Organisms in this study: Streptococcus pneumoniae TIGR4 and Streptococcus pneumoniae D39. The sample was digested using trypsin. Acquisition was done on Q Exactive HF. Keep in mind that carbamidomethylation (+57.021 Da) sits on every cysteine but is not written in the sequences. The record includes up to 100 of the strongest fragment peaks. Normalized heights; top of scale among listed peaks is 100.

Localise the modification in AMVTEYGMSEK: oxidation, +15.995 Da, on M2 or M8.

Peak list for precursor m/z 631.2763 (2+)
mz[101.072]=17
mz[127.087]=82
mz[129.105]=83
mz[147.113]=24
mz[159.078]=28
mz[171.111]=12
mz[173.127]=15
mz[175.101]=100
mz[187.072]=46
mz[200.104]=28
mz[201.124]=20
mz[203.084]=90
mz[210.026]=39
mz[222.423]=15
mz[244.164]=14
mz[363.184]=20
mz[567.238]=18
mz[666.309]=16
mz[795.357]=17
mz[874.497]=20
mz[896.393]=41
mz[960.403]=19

Ion evidence (b2 at 203.084, y5 at 567.238 and y8 at 960.403) fits M8, not M2. site: M8 | peptide: AMVTEYGM[+15.9949]SEK.

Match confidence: secure, 99%
Labelled peaks:
* 147.113 = y1
* 203.084 = b2
* 363.184 = y3
* 567.238 = y5
* 666.309 = y6-CH4SO
* 896.393 = y8-CH4SO
* 960.403 = y8